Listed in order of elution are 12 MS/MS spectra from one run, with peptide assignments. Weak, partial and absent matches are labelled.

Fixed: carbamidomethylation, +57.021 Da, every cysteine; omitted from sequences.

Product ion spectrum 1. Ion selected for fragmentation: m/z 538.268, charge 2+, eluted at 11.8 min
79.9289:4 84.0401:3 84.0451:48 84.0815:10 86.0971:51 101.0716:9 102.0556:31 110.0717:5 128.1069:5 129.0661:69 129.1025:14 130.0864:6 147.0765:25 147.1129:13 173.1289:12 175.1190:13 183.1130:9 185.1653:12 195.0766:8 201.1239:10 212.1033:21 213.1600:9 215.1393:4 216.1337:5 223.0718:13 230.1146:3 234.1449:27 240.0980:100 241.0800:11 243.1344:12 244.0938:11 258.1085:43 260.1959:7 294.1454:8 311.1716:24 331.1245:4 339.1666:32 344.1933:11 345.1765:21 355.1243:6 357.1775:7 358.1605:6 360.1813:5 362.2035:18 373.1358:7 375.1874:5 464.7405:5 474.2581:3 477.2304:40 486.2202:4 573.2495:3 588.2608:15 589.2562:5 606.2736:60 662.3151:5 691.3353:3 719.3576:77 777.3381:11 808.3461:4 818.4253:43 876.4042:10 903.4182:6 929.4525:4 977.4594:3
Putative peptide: EQVLEDQSK
Posterior probability: 0.99
Intensity explained: 73% | Precursor neutral mass: 1074.521 Da | Order not shown by the fragments: E1-Q2
Fragment matches:
| m/z | ion |
|---|---|
| 240.0980 | b(2)-H2O |
| 719.3576 | y(6) |
| 606.2736 | y(5) |
| 86.0971 | immonium L/I |
| 84.0451 | immonium E-H2O |
| 818.4253 | y(7) |
| 258.1085 | b(2) |
| 477.2304 | y(4) |
| 339.1666 | b(3)-H2O |
| 102.0556 | a(1) |
| 234.1449 | y(2) |
| 345.1765 | y(3)-NH3 |
| 362.2035 | y(3) |
| 588.2608 | y(5)-H2O |
| 129.1025 | y(1)-H2O |
| 147.1129 | y(1) |
| 243.1344 | internal-LE |
| 185.1653 | internal-VL-CO |
| 344.1933 | y(3)-H2O |
| 241.0800 | b(2)-NH3 |
| 244.0938 | internal-DQ |
| 84.0815 | immonium K-NH3 |
| 213.1600 | internal-VL |
| 101.0716 | immonium Q |
| 373.1358 | internal-EDQ |
| 357.1775 | b(3) |
| 358.1605 | internal-LED |
| 355.1243 | internal-EDQ-H2O |
| 130.0864 | y(1)-NH3 |
| 464.7405 | y(8)-H2O^2+ |
| 216.1337 | y(2)-H2O |
| 360.1813 | y(6)^2+ |
| 215.1393 | internal-LE-CO |
| 331.1245 | internal-DQS |
| 929.4525 | y(8)-NH3 |
| 486.2202 | internal-LEDQ |
| 230.1146 | a(2) |

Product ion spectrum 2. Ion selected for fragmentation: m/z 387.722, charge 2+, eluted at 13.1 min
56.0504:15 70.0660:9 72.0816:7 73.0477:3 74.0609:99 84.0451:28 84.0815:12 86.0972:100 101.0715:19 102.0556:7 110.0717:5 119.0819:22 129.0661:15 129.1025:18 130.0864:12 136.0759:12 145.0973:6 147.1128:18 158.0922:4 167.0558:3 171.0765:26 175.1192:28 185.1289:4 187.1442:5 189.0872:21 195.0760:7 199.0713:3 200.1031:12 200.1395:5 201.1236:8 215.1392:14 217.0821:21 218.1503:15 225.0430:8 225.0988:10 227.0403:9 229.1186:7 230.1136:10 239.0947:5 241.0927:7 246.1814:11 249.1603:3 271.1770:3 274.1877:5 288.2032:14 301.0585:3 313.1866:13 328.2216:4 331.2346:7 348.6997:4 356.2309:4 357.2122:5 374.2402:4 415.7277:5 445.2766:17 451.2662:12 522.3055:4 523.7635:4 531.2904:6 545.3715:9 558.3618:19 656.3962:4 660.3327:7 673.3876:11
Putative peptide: TDLAQVK
Posterior probability: 0.99
Intensity explained: 58% | Precursor neutral mass: 773.429 Da | Order not shown by the fragments: none
Fragment matches:
| m/z | ion |
|---|---|
| 86.0972 | immonium L/I |
| 74.0609 | a(1) |
| 84.0451 | immonium Q-NH3 |
| 217.0821 | b(2) |
| 189.0872 | a(2) |
| 101.0715 | immonium Q |
| 558.3618 | y(5) |
| 147.1128 | y(1) |
| 129.1025 | y(1)-H2O |
| 445.2766 | y(4) |
| 313.1866 | internal-LAQ |
| 200.1031 | internal-AQ |
| 84.0815 | immonium K-NH3 |
| 130.0864 | y(1)-NH3 |
| 673.3876 | y(6) |
| 246.1814 | y(2) |
| 201.1236 | internal-DL-CO |
| 72.0816 | immonium V |
| 229.1186 | internal-DL |
| 357.2122 | y(3)-NH3 |
| 356.2309 | y(3)-H2O |
| 185.1289 | internal-LA |
| 374.2402 | y(3) |
| 199.0713 | b(2)-H2O |

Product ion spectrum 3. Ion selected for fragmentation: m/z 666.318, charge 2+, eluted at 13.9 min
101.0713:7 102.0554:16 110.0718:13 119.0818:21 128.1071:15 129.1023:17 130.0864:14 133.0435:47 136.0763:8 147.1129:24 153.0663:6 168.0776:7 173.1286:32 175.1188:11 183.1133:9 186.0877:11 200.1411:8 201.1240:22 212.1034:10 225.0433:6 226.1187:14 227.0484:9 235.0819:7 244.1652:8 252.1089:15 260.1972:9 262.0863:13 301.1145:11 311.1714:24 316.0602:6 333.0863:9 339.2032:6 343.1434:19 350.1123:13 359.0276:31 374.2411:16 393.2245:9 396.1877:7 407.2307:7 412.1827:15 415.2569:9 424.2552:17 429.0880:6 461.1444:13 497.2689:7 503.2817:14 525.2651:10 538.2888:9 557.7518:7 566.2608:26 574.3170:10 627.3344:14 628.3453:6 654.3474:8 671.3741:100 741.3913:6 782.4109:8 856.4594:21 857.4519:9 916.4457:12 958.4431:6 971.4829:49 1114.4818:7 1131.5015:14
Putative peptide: VTCN(deam)GQPAENIK
Posterior probability: 0.98
Intensity explained: 63% | Precursor neutral mass: 1330.621 Da | Order not shown by the fragments: V1-T2, G5-Q6
Fragment matches:
| m/z | ion |
|---|---|
| 671.3741 | y(6) |
| 971.4829 | y(9) |
| 133.0435 | immonium C(cam) |
| 173.1286 | a(2) |
| 566.2608 | y(10)^2+ |
| 147.1129 | y(1) |
| 201.1240 | b(2) |
| 856.4594 | y(8) |
| 343.1434 | b(3)-H2O |
| 129.1023 | y(1)-H2O |
| 374.2411 | y(3) |
| 102.0554 | immonium E |
| 412.1827 | internal-PAEN |
| 226.1187 | internal-QP |
| 1131.5015 | y(10) |
| 503.2817 | y(4) |
| 130.0864 | y(1)-NH3 |
| 262.0863 | internal-TC |
| 461.1444 | internal-CN(deam)GQ |
| 186.0877 | internal-GQ |
| 301.1145 | internal-N(deam)GQ |
| 574.3170 | y(5) |
| 525.2651 | internal-PAENI |
| 260.1972 | y(2) |
| 183.1133 | b(2)-H2O |
| 333.0863 | internal-CN(deam)G |
| 654.3474 | y(6)-NH3 |
| 782.4109 | y(7)-NH3 |
| 557.7518 | y(10)-NH3^2+ |
| 1114.4818 | y(10)-NH3 |
| 101.0713 | immonium Q |

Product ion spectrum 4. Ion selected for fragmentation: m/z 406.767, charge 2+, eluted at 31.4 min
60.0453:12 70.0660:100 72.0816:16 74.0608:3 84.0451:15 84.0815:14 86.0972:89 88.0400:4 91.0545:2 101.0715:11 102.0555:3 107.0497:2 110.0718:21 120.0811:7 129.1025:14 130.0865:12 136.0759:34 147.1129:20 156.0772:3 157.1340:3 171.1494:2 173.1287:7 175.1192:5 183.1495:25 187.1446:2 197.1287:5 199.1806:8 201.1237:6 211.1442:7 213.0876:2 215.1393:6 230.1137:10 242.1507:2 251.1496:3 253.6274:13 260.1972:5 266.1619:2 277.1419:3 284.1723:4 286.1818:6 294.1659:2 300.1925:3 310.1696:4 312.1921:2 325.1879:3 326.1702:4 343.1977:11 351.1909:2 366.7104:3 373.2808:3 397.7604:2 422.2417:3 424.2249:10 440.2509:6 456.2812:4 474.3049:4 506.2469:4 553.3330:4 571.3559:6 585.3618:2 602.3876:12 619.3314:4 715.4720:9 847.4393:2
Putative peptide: PLTQLIK
Posterior probability: 0.99
Intensity explained: 65% | Precursor neutral mass: 811.519 Da | Order not shown by the fragments: none
Fragment matches:
| m/z | ion |
|---|---|
| 70.0660 | immonium P |
| 86.0972 | immonium L/I |
| 183.1495 | a(2) |
| 147.1129 | y(1) |
| 84.0451 | immonium Q-NH3 |
| 84.0815 | immonium K-NH3 |
| 129.1025 | y(1)-H2O |
| 130.0865 | y(1)-NH3 |
| 602.3876 | y(5) |
| 343.1977 | internal-LTQ |
| 101.0715 | immonium Q |
| 230.1137 | internal-TQ |
| 715.4720 | y(6) |
| 211.1442 | b(2) |
| 215.1393 | internal-LT |
| 440.2509 | b(4) |
| 260.1972 | y(2) |
| 197.1287 | internal-LT-H2O |
| 456.2812 | internal-LTQL |
| 553.3330 | b(5) |
| 74.0608 | immonium T |
| 373.2808 | y(3) |
| 325.1879 | internal-LTQ-H2O |
| 422.2417 | b(4)-H2O |
| 585.3618 | y(5)-NH3 |
| 397.7604 | p-H2O^2+ |
| 242.1507 | internal-QL |
| 187.1446 | internal-LT-CO |
| 312.1921 | b(3) |

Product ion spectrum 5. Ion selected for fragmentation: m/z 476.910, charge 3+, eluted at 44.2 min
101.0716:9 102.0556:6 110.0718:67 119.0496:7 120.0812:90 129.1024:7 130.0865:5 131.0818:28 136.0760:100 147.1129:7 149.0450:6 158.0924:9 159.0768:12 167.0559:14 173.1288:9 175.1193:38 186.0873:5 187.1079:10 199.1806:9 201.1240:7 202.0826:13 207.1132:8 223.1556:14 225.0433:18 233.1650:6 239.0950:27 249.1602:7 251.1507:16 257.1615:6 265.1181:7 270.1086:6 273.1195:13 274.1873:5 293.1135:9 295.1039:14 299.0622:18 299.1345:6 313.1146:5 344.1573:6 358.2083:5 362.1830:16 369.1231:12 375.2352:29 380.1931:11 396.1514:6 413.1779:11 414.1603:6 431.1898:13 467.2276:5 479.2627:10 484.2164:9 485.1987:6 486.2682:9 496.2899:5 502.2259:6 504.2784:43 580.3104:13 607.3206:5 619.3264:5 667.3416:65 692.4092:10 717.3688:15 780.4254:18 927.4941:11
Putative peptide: SASNAAFLYETVR
Posterior probability: 0.99
Intensity explained: 60% | Precursor neutral mass: 1427.708 Da | Order not shown by the fragments: S1-A2, S3-A5
Fragment matches:
| m/z | ion |
|---|---|
| 136.0760 | immonium Y |
| 120.0812 | immonium F |
| 667.3416 | y(5) |
| 504.2784 | y(4) |
| 175.1193 | y(1) |
| 375.2352 | y(3) |
| 131.0818 | a(2) |
| 780.4254 | y(6) |
| 273.1195 | internal-ASN |
| 202.0826 | internal-SN |
| 431.1898 | b(5) |
| 159.0768 | b(2) |
| 927.4941 | y(7) |
| 413.1779 | b(5)-H2O |
| 158.0924 | y(1)-NH3 |
| 484.2164 | b(6)-H2O |
| 173.1288 | internal-TV-CO |
| 486.2682 | y(4)-H2O |
| 293.1135 | internal-YE |
| 265.1181 | internal-YE-CO |
| 201.1240 | internal-TV |
| 485.1987 | b(6)-NH3 |
| 344.1573 | internal-ASNA |
| 502.2259 | b(6) |
| 102.0556 | immonium E |
| 257.1615 | y(2)-NH3 |
| 414.1603 | b(5)-NH3 |
| 358.2083 | y(3)-NH3 |
| 274.1873 | y(2) |
| 186.0873 | internal-NA |

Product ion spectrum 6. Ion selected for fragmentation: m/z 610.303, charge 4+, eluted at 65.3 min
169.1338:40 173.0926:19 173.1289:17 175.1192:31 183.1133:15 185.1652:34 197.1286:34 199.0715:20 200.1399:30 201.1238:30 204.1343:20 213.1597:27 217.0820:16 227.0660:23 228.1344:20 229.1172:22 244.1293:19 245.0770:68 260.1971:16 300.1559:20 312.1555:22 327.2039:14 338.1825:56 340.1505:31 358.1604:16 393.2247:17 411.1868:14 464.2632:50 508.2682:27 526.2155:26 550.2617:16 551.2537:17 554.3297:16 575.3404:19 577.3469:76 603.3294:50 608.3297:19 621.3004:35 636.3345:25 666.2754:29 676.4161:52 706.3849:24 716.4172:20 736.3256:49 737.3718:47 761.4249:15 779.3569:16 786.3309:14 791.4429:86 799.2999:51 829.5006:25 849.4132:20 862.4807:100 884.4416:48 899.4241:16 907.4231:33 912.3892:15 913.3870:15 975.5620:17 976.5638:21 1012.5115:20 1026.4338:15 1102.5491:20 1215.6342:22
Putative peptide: LSHCADDLNPVIDAYDHALLGK selected as M+1
Posterior probability: 0.90
Intensity explained: 19% | Precursor neutral mass: 2437.183 Da (M+1 peak) | Order not shown by the fragments: L1-S2, C4-D7, P10-V11, D13-L20, G21-K22
Fragment matches:
| m/z | ion |
|---|---|
| 338.1825 | b(3) |
| 799.2999 | b(7) |
| 201.1238 | b(2) |
| 666.2754 | b(6)-H2O |
| 706.3849 | y(13)^2+ |
| 1215.6342 | y(11) |
| 1102.5491 | y(10) |
| 204.1343 | y(2) |
| 608.3297 | y(11)^2+ |
| 173.1289 | a(2) |
| 913.3870 | b(8) 13C |
| 1026.4338 | b(9) |
| 912.3892 | b(8) |
| 183.1133 | b(2)-H2O |

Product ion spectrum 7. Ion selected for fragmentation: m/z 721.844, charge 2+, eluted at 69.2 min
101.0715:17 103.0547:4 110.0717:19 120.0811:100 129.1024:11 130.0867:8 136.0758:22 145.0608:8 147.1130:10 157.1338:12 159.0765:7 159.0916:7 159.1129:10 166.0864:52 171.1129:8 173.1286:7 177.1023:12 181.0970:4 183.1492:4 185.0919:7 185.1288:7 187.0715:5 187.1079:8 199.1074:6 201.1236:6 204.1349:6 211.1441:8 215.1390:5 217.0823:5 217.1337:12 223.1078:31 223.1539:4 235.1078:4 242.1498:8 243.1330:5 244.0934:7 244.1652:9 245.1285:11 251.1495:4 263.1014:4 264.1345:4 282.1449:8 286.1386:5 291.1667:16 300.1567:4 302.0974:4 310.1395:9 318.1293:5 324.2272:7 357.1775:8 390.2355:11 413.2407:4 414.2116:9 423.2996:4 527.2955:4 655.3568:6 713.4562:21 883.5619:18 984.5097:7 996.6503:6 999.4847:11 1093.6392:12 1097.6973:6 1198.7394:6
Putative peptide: ALQDGLTTDFASGF
Posterior probability: 0.50
Precursor neutral mass: 1441.673 Da
Fragment matches:
| m/z | ion |
|---|---|
| 120.0811 | immonium F |
| 166.0864 | y(1) |
| 223.1078 | y(2) |
| 101.0715 | immonium Q |
| 157.1338 | a(2) |
| 310.1395 | y(3) |
| 357.1775 | internal-LQD |
| 185.1288 | b(2) |
| 318.1293 | internal-TTD |
| 286.1386 | internal-DGL |

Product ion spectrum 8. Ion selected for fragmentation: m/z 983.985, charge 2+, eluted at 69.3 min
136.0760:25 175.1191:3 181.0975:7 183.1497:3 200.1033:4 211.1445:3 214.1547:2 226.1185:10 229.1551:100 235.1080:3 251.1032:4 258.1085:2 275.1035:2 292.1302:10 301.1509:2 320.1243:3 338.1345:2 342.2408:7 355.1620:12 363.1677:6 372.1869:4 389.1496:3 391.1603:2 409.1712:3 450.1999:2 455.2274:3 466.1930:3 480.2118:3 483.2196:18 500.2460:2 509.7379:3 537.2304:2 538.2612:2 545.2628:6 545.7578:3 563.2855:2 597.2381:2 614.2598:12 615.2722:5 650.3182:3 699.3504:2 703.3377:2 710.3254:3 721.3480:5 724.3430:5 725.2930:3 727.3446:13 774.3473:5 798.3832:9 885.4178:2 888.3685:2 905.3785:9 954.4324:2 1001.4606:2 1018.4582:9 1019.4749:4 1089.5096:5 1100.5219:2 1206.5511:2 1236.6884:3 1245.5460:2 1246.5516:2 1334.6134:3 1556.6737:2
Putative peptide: YQPQEQMIASSYAQLPL
Posterior probability: 0.90
Intensity explained: 70% | Precursor neutral mass: 1965.955 Da | Order not shown by the fragments: Y1-Q2, P3-Q6, S10-Q14, P16-L17
Fragment matches:
| m/z | ion |
|---|---|
| 229.1551 | y(2) |
| 136.0760 | immonium Y |
| 483.2196 | internal-QPQE |
| 727.3446 | internal-PQEQMI |
| 355.1620 | internal-PQE |
| 614.2598 | internal-PQEQM |
| 226.1185 | internal-QP |
| 292.1302 | b(2) |
| 1018.4582 | b(8) |
| 905.3785 | b(7) |
| 342.2408 | y(3) |
| 363.1677 | internal-YAQ |
| 1089.5096 | b(9) |
| 774.3473 | b(6) |
| 251.1032 | internal-SY |
| 200.1033 | internal-AQ |
| 211.1445 | y(2)-H2O |
| 235.1080 | internal-YA |
| 409.1712 | internal-ASSY |
| 320.1243 | internal-SSY-H2O |
| 389.1496 | internal-EQM |
| 1246.5516 | b(11)-NH3 |
| 450.1999 | internal-SYAQ |
| 275.1035 | b(2)-NH3 |
| 1245.5460 | b(11)-H2O |
| 258.1085 | internal-QE |
| 338.1345 | internal-SSY |
| 888.3685 | b(7)-NH3 |

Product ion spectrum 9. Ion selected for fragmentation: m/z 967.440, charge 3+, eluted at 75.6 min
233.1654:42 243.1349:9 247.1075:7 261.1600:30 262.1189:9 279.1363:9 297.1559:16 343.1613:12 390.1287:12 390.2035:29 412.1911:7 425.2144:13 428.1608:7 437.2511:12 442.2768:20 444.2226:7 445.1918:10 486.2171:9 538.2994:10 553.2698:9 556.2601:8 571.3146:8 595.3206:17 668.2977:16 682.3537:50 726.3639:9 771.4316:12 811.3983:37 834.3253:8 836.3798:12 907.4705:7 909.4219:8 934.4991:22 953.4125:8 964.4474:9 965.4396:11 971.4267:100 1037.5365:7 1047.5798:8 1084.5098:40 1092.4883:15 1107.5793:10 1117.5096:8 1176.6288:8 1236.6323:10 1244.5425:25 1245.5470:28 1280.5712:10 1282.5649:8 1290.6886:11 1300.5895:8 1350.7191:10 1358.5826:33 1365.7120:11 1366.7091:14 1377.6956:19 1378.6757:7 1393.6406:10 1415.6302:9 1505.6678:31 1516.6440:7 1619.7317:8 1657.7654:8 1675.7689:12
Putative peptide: FIEYDPAQQMGIFNCICESGTYVR selected as M+2
Posterior probability: 0.99
Intensity explained: 66% | Precursor neutral mass: 2899.298 Da (M+2 peak) | Order not shown by the fragments: F1-I2, P6-A7, Y22-R24
Fragment matches:
| m/z | ion |
|---|---|
| 971.4267 | y(8) |
| 682.3537 | y(6) |
| 233.1654 | a(2) |
| 1084.5098 | y(9) |
| 811.3983 | y(7) |
| 1358.5826 | y(11) |
| 1505.6678 | y(12) |
| 261.1600 | b(2) |
| 390.2035 | b(3) |
| 1245.5470 | y(10) 13C |
| 1244.5425 | y(10) |
| 595.3206 | y(5) |
| 297.1559 | internal-PAQ |
| 668.2977 | b(5) |
| 1092.4883 | b(9) |
| 425.2144 | internal-PAQQ |
| 1675.7689 | y(14) |
| 437.2511 | y(3) |
| 836.3798 | b(7) |
| 1280.5712 | b(11) |
| 538.2994 | y(4) |
| 1393.6406 | b(12) |
| 964.4474 | b(8) |
| 553.2698 | b(4) |
| 243.1349 | internal-IE |
| 486.2171 | y(8)^2+ |
| 262.1189 | internal-FN |
| 556.2601 | internal-PAQQM |
| 953.4125 | y(8)-H2O |
| 1657.7654 | y(14)-H2O |

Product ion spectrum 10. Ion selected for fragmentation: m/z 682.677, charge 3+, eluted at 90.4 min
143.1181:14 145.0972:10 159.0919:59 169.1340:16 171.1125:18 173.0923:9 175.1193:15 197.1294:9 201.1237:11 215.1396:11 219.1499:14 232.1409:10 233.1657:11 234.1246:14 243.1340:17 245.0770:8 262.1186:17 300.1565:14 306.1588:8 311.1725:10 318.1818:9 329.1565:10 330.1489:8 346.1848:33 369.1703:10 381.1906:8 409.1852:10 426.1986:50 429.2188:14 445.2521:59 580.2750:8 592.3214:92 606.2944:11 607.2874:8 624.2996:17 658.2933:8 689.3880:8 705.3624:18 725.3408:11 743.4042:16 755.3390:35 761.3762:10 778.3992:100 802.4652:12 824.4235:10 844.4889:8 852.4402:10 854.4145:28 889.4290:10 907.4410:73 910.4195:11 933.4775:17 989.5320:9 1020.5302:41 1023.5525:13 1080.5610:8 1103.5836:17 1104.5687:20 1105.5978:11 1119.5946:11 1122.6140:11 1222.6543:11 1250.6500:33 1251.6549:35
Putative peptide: ATPVNDPTMVIEWFVNGR
Posterior probability: 0.99
Intensity explained: 62% | Precursor neutral mass: 2045.009 Da | Order not shown by the fragments: A1-T2, P3-T8
Fragment matches:
| m/z | ion |
|---|---|
| 778.3992 | y(6) |
| 592.3214 | y(5) |
| 907.4410 | y(7) |
| 445.2521 | y(4) |
| 159.0919 | immonium W |
| 426.1986 | internal-PVND |
| 1020.5302 | y(8) |
| 1251.6549 | y(10) 13C |
| 1250.6500 | y(10) |
| 346.1848 | y(3) |
| 243.1340 | internal-IE |
| 624.2996 | internal-PVNDPT |
| 169.1340 | internal-PV-CO |
| 175.1193 | y(1) |
| 429.2188 | internal-PTMV |
| 1119.5946 | y(9) |
| 215.1396 | internal-IE-CO |
| 311.1725 | internal-PVN |
| 145.0972 | a(2) |
| 329.1565 | y(3)-NH3 |
| 889.4290 | y(7)-H2O |
| 761.3762 | y(6)-NH3 |
| 232.1409 | y(2) |
| 197.1294 | internal-PV |
| 173.0923 | b(2) |
| 330.1489 | internal-PTM |
| 580.2750 | b(6)-H2O |
| 381.1906 | y(6)-NH3^2+ |

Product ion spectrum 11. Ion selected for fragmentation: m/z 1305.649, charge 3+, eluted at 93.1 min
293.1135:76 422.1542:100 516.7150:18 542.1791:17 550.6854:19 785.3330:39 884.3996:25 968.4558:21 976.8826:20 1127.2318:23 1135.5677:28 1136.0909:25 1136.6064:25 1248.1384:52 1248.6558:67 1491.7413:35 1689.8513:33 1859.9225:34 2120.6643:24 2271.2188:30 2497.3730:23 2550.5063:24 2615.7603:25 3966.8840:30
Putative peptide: YEEIPVEATGDDVPQPISLFSDLSLHEWIEENIK selected as M+2
Posterior probability: 0.60
Precursor neutral mass: 3913.925 Da (M+2 peak)
Fragment matches:
| m/z | ion |
|---|---|
| 422.1542 | b(3) |
| 293.1135 | b(2) |
| 1248.1384 | y(21)^2+ |
| 1491.7413 | b(27)^2+ |
| 1859.9225 | y(15) |
| 1689.8513 | y(30)^2+ |
| 1135.5677 | y(19)^2+ |

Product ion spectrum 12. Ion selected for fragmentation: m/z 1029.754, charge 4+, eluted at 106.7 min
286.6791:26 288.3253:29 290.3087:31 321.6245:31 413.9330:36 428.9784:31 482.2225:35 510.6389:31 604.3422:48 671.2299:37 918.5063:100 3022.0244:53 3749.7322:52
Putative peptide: GILAYTEDQVVSTDFVSDPHSSIFDAGACISLNPNFVK selected as M+2
Posterior probability: 0.60
Precursor neutral mass: 4114.987 Da (M+2 peak)
Fragment matches:
| m/z | ion |
|---|---|
| 918.5063 | y(8) |
| 604.3422 | y(5) |

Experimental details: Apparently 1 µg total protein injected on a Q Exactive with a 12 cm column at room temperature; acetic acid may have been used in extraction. Cleaved with trypsin. Dissociation method: HCD.